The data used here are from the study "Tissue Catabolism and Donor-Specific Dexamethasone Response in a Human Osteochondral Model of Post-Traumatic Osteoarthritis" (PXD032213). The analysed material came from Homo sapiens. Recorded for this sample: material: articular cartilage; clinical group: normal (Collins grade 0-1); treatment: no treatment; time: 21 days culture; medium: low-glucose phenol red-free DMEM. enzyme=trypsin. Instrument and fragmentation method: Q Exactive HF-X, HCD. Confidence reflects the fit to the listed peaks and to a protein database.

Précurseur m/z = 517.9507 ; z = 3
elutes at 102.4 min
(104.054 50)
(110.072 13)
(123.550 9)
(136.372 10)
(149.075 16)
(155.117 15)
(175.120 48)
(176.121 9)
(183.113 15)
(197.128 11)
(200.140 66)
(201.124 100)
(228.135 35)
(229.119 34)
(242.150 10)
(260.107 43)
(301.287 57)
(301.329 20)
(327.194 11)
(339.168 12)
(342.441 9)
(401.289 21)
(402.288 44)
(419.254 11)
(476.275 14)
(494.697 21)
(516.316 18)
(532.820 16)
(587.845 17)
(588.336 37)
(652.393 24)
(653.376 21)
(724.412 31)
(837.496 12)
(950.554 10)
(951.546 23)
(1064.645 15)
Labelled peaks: 201.124 a2, 200.140 int LN-CO, 104.054 immonium M, 175.120 y1, 260.107 int MQ, 588.336 y10-NH3++, 228.135 int LN, 229.119 b2, 724.412 y6, 951.546 y8, 653.376 y5, 401.289 y3, 516.316 y4, 532.820 y9++, 476.275 y8++, 110.072 immonium H, 837.496 y7, 327.194 y5++, 419.254 y7++, 242.150 int QL, 176.121 y1 M+1
Proposed sequence: N[Deamidated]LMQLNLAHN[Deamidated]ILR
Posterior probability: 70%
Other candidates: NLMQ[Deamidated]LNLAHN[Deamidated]ILR, probability 25%
Protein match: Prolargin (PRELP, P51888)
Protein's organism: Homo sapiens
Measured neutral mass: 1550.830 Da